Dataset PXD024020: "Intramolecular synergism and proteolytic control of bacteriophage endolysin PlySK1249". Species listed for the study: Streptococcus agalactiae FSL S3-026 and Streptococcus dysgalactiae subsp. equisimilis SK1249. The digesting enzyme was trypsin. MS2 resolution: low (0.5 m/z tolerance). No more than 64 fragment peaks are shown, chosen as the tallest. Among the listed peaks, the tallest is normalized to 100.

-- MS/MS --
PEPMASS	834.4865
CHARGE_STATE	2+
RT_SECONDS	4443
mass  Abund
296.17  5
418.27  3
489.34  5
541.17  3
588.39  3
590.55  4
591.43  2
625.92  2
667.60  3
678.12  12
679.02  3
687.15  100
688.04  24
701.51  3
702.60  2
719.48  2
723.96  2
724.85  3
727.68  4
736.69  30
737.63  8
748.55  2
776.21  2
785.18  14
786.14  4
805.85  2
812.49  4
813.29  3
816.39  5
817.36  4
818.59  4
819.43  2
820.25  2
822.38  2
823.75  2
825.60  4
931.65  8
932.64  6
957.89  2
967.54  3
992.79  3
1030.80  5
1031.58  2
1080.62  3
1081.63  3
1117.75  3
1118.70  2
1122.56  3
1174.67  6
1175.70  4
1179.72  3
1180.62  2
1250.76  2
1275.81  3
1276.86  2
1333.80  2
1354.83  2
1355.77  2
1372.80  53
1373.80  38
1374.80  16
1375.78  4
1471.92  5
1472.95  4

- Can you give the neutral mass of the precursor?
  Multiplying (m/z − 1.00728) by 2 gives a neutral mass of 1666.958 Da.

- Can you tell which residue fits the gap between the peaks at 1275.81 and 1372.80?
  The gap is 96.99, which matches proline (P), residue mass 97.05.

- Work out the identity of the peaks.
  418.27 = y4 | 489.34 = y5 +A | 588.39 = y6 +V | 701.51 = y7 +L | 931.65 = y9 +TE | 1030.80 = y10 +V | 1117.75 = y11 +S | 1174.67 = y12 +G | 1275.81 = y13 +T | 1372.80 = y14 +P | 687.15 = y14++ | 1471.92 = y15 +V | 736.69 = y15++ | 785.18 = y16++ +P | 296.17 = b3 +VPV | 967.54 = b10 | 1080.62 = b11 +L | 1179.72 = b12 +V | 1250.76 = b13 +A | 812.49 = y8-H2O | 1354.83 = y14-H2O | 1355.77 = y14-NH3 | 678.12 = y14-H2O++ | 719.48 = b8-H2O | 1333.80 = b14-H2O | 825.60 = prec-H2O++ | 702.60 = y7 13C | 1081.63 = b11 13C | 1118.70 = y11 13C | 1175.70 = y12 13C | 1180.62 = b12 13C | 1276.86 = y13 13C | 1373.80 = y14 13C | 1472.95 = y15 13C

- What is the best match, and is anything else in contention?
  VPVPTGSVTELVATLGK
P(correct): 0.99